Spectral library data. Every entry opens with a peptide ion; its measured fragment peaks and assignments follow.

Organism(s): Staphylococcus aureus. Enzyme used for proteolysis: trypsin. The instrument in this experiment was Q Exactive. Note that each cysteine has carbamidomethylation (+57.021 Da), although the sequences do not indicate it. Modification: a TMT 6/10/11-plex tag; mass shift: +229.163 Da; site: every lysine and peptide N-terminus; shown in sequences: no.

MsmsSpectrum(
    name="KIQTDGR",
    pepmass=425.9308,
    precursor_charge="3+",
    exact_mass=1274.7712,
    productMz=[100.051,112.087,115.087,116.071,158.092,172.107,173.149,175.119,215.114,230.170,232.140,247.196,330.140,347.167,376.276,429.302,448.215,522.324,559.432,576.273,587.427,672.516,689.357,700.511,717.536,800.574,828.570,886.518,901.623,929.618,959.526,961.524,965.548,967.540,972.660,1000.618,1044.645,1100.629,1117.651,1231.748],
    abundance=[35,88,36,54,114,36,21,106,77,207,1000,20,20,25,19,23,44,22,133,52,109,94,81,86,21,49,116,54,53,39,51,75,82,86,78,23,537,21,153,21],
    ion=["","imm. R-NH3","","","y1-NH3","","","y1","y2-NH3","whole tag","y2","","y3-NH3","y3","","","y4","","a1","y5","b1","a2","y6","b2","","a3","b3","","a4","b4","","","","","","","b5","","",""]
)
Confidence in the match: 99%

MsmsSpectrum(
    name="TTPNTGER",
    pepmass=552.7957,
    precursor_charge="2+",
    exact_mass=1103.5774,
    productMz=[102.055,112.087,116.071,158.092,175.119,212.103,230.170,269.124,287.191,303.223,326.146,331.218,344.156,388.239,404.271,432.266,445.204,559.247,615.366,629.307,643.361,656.300,673.326,716.414,726.398,730.347,744.408,774.374,783.419,801.430,875.421,902.475,903.429,929.434,930.476,932.445,946.458,1042.544,1060.558,1086.574],
    abundance=[103,153,112,246,1000,84,582,110,91,165,86,329,113,144,122,640,87,89,85,90,385,147,553,133,157,141,161,286,120,223,321,127,142,109,258,96,620,86,752,314],
    ion=["imm. E","imm. R-NH3","","y1-NH3","y1","internal PN","whole tag","","","a1","","b1","y3-NH3","","a2","b2","y4-NH3","y5-NH3","a4","","b4","y6-NH3","y6","a5","b5-H2O","","b5","y7","b6-H2O","b6","","a7","","","b7","","","","",""]
)
Confidence in the match: 99%

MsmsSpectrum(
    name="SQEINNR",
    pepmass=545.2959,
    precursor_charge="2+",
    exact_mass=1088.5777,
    productMz=[102.055,112.087,115.087,116.071,158.093,175.119,176.160,188.160,229.093,230.170,238.082,248.181,255.109,272.135,289.162,289.207,309.119,317.202,352.125,369.153,386.178,403.205,417.266,445.261,499.262,516.290,536.333,574.304,624.355,645.332,659.393,687.388,704.414,773.384,801.431,860.422,914.435,931.460,1055.529,1071.576],
    abundance=[50,178,40,44,137,492,53,62,40,446,47,68,92,183,84,80,40,170,69,96,133,75,62,275,47,294,80,1000,42,82,102,329,47,137,303,250,134,464,41,148],
    ion=["imm. E","imm. R-NH3","","","y1-NH3","y1","","","internal NN","whole tag","","","","y2-NH3","y2","a1","","b1","","","y3-NH3","y3","a2","b2","y4-NH3","y4","","b3","","y5","a4","b4","","y6","b5","","","","",""]
)
Confidence in the match: 99%

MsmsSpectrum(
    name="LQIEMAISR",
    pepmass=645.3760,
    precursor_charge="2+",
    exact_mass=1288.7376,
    productMz=[102.055,104.053,110.071,112.087,116.071,120.081,136.076,158.092,175.119,188.159,221.095,230.170,245.124,262.151,315.259,343.254,357.223,375.234,443.317,446.271,471.313,516.306,556.402,577.312,584.396,617.353,706.354,713.439,819.438,844.479,887.521,915.516,929.487,947.496,1028.601,1060.582,1114.595,1131.618,1209.683,1271.737],
    abundance=[102,185,153,139,78,74,71,145,689,81,89,1000,221,106,284,365,95,65,68,91,451,87,70,355,228,109,177,720,229,513,69,690,98,423,137,212,86,518,196,194],
    ion=["imm. E","imm. M","","imm. R-NH3","","","","y1-NH3","y1","","","whole tag","y2-NH3","y2","a1","b1","y3-H2O","y3","a2","y4","b2","","a3","y5","b3","","y6","b4","y7","b5","a6","b6","y8-H2O","y8","b7","","","","",""]
)
Confidence in the match: 99%